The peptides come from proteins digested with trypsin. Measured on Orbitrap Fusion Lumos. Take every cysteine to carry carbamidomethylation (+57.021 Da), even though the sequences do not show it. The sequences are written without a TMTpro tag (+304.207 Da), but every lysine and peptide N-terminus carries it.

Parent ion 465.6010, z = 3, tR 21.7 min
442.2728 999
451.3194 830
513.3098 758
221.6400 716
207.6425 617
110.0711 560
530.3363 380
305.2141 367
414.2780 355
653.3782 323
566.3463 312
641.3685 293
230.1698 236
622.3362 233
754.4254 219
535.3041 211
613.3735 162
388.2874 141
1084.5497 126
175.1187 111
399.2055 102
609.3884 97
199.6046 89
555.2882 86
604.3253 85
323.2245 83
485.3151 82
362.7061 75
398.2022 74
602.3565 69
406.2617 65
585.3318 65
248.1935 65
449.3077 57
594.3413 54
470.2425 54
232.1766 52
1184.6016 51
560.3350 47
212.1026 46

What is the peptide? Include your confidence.
HAQTSDK
Confidence: 99%

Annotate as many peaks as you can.
110.0711 [immonium H], 221.6400 [b1 2+], 305.2141 [cleaved tag], 362.7061 [b4-H2O 2+], 414.2780 [a1], 442.2728 [b1], 451.3194 [y1], 485.3151 [a2], 513.3098 [b2], 566.3463 [y2], 613.3735 [a3], 641.3685 [b3], 653.3782 [y3], 754.4254 [y4]

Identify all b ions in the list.
b1, b2 and b3.